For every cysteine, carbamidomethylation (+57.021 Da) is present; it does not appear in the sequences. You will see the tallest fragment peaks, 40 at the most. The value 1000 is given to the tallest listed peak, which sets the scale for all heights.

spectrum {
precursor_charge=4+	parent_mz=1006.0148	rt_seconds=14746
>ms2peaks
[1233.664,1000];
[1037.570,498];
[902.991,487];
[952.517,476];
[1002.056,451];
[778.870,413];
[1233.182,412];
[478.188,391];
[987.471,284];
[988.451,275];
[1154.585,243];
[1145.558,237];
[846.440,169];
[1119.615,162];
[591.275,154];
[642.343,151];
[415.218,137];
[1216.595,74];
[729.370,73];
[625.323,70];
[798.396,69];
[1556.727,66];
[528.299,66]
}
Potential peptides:
1) AVADVIRYEHPQIQAIVVAYLDPDQAGEVLSNFDHK, probability 0.90
PTMs: none
Mass error: -2.0 ppm
Share of listed intensity explained: 55%
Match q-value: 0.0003
Precursor neutral mass: 4020.030 Da
Order not fixed by the main ion series: A1-H10, P11-A15, Y20-D22, P23-Q25, G27-K36
Explained peaks: y14^2 778.87, b15^2 846.44, b16^2 902.99, b17^2 952.52, b18^2 1002.06, b19^2 1037.57, y10 1145.56, b10 1154.59, y11 1216.60, b22^2 1233.18, y14 1556.73

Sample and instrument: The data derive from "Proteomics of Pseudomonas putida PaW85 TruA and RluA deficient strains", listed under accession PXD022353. Biological source: Pseudomonas putida KT2440. The enzyme used for digestion was trypsin. The spectra were recorded on LTQ Orbitrap XL.